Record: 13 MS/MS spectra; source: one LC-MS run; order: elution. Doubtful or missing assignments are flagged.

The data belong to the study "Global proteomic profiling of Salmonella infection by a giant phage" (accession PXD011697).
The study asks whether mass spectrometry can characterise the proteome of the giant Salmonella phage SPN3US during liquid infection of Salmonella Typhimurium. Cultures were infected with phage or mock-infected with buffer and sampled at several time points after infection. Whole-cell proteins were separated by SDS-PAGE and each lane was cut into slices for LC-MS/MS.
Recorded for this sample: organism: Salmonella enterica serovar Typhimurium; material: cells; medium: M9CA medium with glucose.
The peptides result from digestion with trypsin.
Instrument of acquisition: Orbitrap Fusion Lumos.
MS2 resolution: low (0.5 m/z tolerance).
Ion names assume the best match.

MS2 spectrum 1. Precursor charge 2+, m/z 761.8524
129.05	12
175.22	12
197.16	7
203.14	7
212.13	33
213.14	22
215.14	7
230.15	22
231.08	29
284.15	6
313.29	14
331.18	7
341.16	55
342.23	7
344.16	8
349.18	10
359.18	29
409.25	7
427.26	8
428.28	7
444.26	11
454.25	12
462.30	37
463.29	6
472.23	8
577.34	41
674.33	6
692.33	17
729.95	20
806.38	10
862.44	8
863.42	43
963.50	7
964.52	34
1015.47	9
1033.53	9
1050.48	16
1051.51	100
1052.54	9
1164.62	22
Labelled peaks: 175.22 (y1 +R) | 349.18 (y3 +SS) | 462.30 (y4 +L) | 577.34 (y5 +D) | 692.33 (y6 +N(+0.98)) | 806.38 (y7 +N) | 863.42 (y8 +G) | 964.52 (y9 +T) | 1051.51 (y10 +S) | 1164.62 (y11 +I) | 129.05 (b2 +GA) | 230.15 (b3 +T) | 359.18 (b4 +E) | 472.23 (b5 +I) | 674.33 (y6-H2O) | 1033.53 (y10-H2O) | 212.13 (b3-H2O) | 341.16 (b4-H2O) | 454.25 (b5-H2O) | 444.26 (a5 or y4-H2O) | 463.29 (y4 isotope) | 1052.54 (y10 isotope)
Best match: GATEISTGNN(+0.98)DLSSR
Certainty: 98%

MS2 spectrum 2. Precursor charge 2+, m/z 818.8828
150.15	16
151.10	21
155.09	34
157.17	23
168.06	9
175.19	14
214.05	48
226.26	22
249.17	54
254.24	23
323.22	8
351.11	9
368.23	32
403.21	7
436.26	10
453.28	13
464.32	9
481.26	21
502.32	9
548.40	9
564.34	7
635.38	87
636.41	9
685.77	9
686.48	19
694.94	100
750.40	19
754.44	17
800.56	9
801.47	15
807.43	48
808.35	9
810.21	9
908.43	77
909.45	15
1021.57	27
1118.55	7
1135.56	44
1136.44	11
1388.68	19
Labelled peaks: 175.19 (y1 +R) | 548.40 (y5) | 635.38 (y6 +S) | 750.40 (y7 +N(+0.98)) | 807.43 (y8 +G) | 908.43 (y9 +T) | 1021.57 (y10 +L) | 1135.56 (y11 +N) | 1388.68 (y14 +PGV) | 694.94 (y14 2+) | 249.17 (b2 +TM(+15.99)) | 403.21 (b4 +PG) | 502.32 (b5 +V) | 157.17 (y1-H2O) | 1118.55 (y11-NH3) | 810.21 (p-H2O 2+) | 636.41 (y6 isotope) | 808.35 (y8 isotope) | 909.45 (y9 isotope) | 1136.44 (y11 isotope)
Best match: TM(+15.99)PGVNLTGN(+0.98)STSGQR
Certainty: 95%

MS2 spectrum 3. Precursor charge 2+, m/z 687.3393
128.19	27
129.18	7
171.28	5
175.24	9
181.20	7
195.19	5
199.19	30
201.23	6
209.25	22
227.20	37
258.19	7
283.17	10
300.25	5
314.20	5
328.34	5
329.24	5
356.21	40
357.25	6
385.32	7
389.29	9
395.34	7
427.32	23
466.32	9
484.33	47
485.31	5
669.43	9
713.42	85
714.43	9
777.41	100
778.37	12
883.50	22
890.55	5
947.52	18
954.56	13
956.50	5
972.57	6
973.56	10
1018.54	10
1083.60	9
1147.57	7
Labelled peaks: 175.24 (y1 +R) | 777.41 (y6) | 389.29 (y6 2+) | 890.55 (y7 +I) | 947.52 (y8 +G) | 1018.54 (y9 +A) | 1147.57 (y10 +E) | 227.20 (b2 +(+42.01)-LA) | 356.21 (b3 +E) | 427.32 (b4 +A) | 484.33 (b5 +G) | 209.25 (b2-H2O) | 466.32 (b5-H2O) | 128.19 (a1) | 199.19 (a2) | 328.34 (a3) | 357.25 (b3 isotope) | 485.31 (b5 isotope) | 778.37 (y6 isotope)
Best match: (+42.01)-LAEAGIPTQM(+15.99)ER
Certainty: 90%

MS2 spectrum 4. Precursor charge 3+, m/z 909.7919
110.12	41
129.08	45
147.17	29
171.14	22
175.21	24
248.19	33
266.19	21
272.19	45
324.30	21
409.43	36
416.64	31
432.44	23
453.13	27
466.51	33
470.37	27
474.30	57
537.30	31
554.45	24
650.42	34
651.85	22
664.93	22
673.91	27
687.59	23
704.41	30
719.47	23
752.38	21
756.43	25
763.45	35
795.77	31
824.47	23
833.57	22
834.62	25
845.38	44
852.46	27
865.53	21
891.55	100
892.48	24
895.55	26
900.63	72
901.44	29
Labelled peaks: 147.17 (y1 +K) | 248.19 (y2 +T) | 432.44 (y4 +AL) | 704.41 (y7 +SAN) | 833.57 (y8 +E) | 266.19 (b2 +HK) | 416.64 (b7 2+) | 466.51 (b8 2+ +V) | 673.91 (b13 2+) | 129.08 (y1-H2O) | 664.93 (b13-H2O 2+) | 719.47 (b6 or y13 2+) | 110.12 (H immonium)
Best match: HKDKPIIVVDGSGMQC(+57.02)QESANALTK as its M+1 isotope
Certainty: 90%

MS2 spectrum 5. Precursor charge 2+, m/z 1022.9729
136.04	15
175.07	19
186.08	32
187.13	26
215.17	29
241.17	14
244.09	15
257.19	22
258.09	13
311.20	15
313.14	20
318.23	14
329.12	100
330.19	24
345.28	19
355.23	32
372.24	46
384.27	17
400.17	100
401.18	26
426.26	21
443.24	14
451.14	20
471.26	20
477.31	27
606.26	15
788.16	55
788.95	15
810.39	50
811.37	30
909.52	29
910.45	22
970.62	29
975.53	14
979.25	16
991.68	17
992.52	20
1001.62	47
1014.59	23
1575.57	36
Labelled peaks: 175.07 (y1 +R) | 477.31 (y4 +TNS) | 606.26 (y5 +E) | 810.39 (y7 +GF) | 909.52 (y8 +V) | 788.16 (y14 2+) | 215.17 (b2 +DV) | 329.12 (b3 +N) | 400.17 (b4 +A) | 471.26 (b5 +A) | 244.09 (y2-H2O) | 311.20 (b3-H2O) | 372.24 (a4) | 443.24 (a5) | 136.04 (Y immonium) | 401.18 (b4 isotope) | 811.37 (y7 isotope)
Best match: DVNAAPGYSNFVGFETNSR
Certainty: 99%

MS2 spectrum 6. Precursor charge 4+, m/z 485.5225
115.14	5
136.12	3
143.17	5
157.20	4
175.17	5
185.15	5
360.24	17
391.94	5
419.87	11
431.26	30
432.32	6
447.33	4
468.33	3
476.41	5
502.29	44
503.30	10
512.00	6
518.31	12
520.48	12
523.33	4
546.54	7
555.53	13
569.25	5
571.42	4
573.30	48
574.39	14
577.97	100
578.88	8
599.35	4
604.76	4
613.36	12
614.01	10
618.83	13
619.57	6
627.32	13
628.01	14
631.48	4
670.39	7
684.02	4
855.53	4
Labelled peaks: 175.17 (y1 +R) | 360.24 (y3 +NA) | 431.26 (y4 +A) | 502.29 (y5 +A) | 573.30 (y6 +A) | 599.35 (b5) | 670.39 (b6 +A) | 855.53 (b7 +K(+57.02)) | 520.48 (b9 2+ +LA) | 577.97 (b10 2+ +D) | 627.32 (b11 2+ +V) | 684.02 (b12 2+ +L) | 157.20 (y1-H2O) | 618.83 (b11-NH3 2+ or b11-H2O 2+) | 432.32 (y4 isotope) | 503.30 (y5 isotope) | 574.39 (y6 isotope)
Best match: RAELEAK(+57.02)LADVLAAANAR
Certainty: 70%
Not ruled out: anything else, probability 30%

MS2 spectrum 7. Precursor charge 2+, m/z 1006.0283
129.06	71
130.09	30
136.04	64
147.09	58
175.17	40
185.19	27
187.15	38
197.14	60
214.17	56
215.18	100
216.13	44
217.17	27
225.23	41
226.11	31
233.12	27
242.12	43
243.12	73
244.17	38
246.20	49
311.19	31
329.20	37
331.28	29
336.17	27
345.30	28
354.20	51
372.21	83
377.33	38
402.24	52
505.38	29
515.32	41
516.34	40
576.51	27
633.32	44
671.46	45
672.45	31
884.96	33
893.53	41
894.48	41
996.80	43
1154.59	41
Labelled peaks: 175.17 (y1 +R) | 345.30 (y3 +IG) | 402.24 (y4 +G) | 515.32 (y5 +I) | 671.46 (y7 +GV) | 242.12 (b2 +QI) | 329.20 (b3 +S) | 311.19 (b3-H2O) | 214.17 (a2) | 136.04 (Y immonium)
Best match: QISQLDYNNYVGVIGIGR as its M+2 isotope
Certainty: 90%

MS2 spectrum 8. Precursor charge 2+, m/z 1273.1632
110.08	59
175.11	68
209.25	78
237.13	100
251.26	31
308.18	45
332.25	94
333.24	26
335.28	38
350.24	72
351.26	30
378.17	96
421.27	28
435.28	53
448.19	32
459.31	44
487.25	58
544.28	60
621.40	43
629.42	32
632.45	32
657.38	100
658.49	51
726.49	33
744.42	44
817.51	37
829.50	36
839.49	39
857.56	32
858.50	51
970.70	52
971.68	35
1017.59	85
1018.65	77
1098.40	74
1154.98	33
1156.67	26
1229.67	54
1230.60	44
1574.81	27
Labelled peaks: 175.11 (y1 +R) | 335.28 (y2 +C(+57.02)) | 448.19 (y3 +I) | 632.45 (y5 +AL) | 817.51 (y7 +NA) | 1017.59 (y9 +SI) | 1229.67 (y11 +PD) | 1574.81 (y14 +GQC(+57.02)) | 1098.40 (y20 2+) | 237.13 (b2 +HV) | 350.24 (b3 +L) | 487.25 (b4 +H) | 544.28 (b5 +G) | 657.38 (b6 +I) | 744.42 (b7 +S) | 857.56 (b8 +L) | 970.70 (b9 +L) | 332.25 (b3-H2O) | 726.49 (b7-H2O) | 839.49 (b8-H2O) | 209.25 (a2) | 459.31 (a4) | 629.42 (a6) | 829.50 (a8) | 658.49 (b6 isotope) | 971.68 (b9 isotope) | 1230.60 (y11 isotope)
Best match: HVLHGISLLGQC(+57.02)PDSINAALIC(+57.02)R as its M+1 isotope
Certainty: 99%

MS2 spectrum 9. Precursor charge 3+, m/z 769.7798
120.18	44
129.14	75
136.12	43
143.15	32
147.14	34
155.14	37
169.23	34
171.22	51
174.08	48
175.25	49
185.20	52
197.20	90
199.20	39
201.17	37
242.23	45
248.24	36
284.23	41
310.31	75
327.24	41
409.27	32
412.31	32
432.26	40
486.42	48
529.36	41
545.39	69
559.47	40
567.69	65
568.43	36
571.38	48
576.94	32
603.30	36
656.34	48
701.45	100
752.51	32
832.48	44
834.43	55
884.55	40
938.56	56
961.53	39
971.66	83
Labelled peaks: 147.14 (y1 +K) | 248.24 (y2 +T) | 571.38 (y5 +PLI) | 884.55 (y8 +GQK) | 971.66 (y9 +S) | 155.14 (b1 +(+26.02)-K) | 752.51 (b7) | 412.31 (b8 2+ +A) | 938.56 (b9 +D) | 576.94 (b11 2+ +LT) | 129.14 (y1-H2O)
Best match: (+26.02)-KLLDNAAADLTAISGQKPLITK
Certainty: 25%
Not ruled out: anything else, probability 75%

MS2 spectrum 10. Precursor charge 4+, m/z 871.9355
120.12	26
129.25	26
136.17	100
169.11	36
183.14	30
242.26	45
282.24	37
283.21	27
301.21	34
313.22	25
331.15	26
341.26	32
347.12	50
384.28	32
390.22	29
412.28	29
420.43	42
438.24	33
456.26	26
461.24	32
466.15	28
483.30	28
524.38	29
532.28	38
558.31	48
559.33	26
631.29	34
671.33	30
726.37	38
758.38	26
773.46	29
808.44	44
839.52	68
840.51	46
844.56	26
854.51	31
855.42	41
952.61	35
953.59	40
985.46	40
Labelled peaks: 483.30 (y8 2+) | 844.56 (y14 2+) | 985.46 (y17 2+ +PIA) | 169.11 (b2 +(+26.02)-AA) | 558.31 (b5 +NKF) | 726.37 (b7 +PA) | 839.52 (b8 +I) | 420.43 (b8 2+) | 952.61 (b9 +I) | 120.12 (F immonium) | 136.17 (Y immonium) | 840.51 (b8 isotope)
Best match: (+26.02)-AANKFPAIIYGGSEAPIAIELDHDQVMNM(+15.99)QAK
Certainty: 25%
Not ruled out: (+26.02)-AANKFPAIIYGGSEAPIAIELDHDQVM(+15.99)NMQAK, probability 15%; anything else, probability 60%

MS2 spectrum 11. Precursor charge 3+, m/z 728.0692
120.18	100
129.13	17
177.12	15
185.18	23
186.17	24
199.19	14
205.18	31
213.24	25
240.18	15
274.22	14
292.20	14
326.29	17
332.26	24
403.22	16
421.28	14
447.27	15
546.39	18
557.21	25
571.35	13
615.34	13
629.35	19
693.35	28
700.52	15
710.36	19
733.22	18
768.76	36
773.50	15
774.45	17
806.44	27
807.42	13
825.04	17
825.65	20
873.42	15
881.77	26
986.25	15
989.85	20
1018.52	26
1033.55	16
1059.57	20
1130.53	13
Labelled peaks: 332.26 (y3 +GKK) | 447.27 (y4 +D) | 546.39 (y5 +V) | 693.35 (y6 +M(+15.99)) | 806.44 (y7 +L) | 1033.55 (y9 +NI) | 733.22 (y12 2+ +K(+57.02)FV) | 768.76 (y13 2+ +A) | 825.04 (y14 2+ +L) | 881.77 (y15 2+ +L) | 989.85 (y17 2+ +SE) | 205.18 (b2 +FG) | 292.20 (b3 +S) | 421.28 (b4 +E) | 129.13 (y1-H2O) | 403.22 (b4-H2O) | 629.35 (b6-H2O) | 177.12 (a2) | 1018.52 (b18 2+ or y18 2+) | 120.18 (F immonium) | 807.42 (y7 isotope)
Best match: FGSELLAK(+57.02)FVNILM(+15.99)VDGKK
Certainty: 70%
Not ruled out: anything else, probability 30%

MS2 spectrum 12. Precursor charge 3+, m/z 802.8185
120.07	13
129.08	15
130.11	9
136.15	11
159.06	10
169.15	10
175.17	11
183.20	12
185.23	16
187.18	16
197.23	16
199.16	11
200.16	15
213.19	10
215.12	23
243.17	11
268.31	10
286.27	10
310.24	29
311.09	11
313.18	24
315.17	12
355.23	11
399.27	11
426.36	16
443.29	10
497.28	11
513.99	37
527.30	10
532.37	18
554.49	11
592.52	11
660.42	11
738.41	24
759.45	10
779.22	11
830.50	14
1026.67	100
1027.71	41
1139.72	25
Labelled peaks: 175.17 (y1 +R) | 532.37 (y4 +PLF) | 660.42 (y5 +K) | 759.45 (y6 +V) | 830.50 (y7 +A) | 1026.67 (y9 +PV) | 513.99 (y9 2+) | 1139.72 (y10 +I) | 215.12 (b2 +LT) | 399.27 (b4 +LA) | 200.16 (b4 2+) | 527.30 (b5 +Q) | 310.24 (b3-H2O) | 187.18 (a2) | 120.07 (F immonium) | 159.06 (W immonium) | 1027.71 (y9 isotope)
Best match: LTLAQWQAQLIIPVAVKPLFR as its M+1 isotope
Certainty: 99%

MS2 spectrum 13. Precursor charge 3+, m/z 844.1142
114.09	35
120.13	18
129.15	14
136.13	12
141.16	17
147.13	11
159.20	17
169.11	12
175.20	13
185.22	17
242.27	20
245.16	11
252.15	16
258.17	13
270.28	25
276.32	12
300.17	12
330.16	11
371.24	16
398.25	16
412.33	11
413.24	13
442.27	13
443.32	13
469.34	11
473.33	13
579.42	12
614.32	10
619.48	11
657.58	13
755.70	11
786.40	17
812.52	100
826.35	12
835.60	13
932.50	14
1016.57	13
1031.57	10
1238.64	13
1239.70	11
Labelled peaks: 147.13 (y1 +K) | 276.32 (y2 +E) | 1031.57 (y17 2+) | 270.28 (b2 +(+42.01)-VQ) | 398.25 (b3 +Q) | 469.34 (b4 +A) | 1238.64 (b11) | 129.15 (y1-H2O) | 258.17 (y2-H2O) | 252.15 (b2-H2O) | 114.09 (a1) | 242.27 (a2) | 1239.70 (b11 isotope)
Best match: (+42.01)-VQQAIDTITLLQM(+15.99)EIEELKEK
Certainty: 40%
Not ruled out: anything else, probability 60%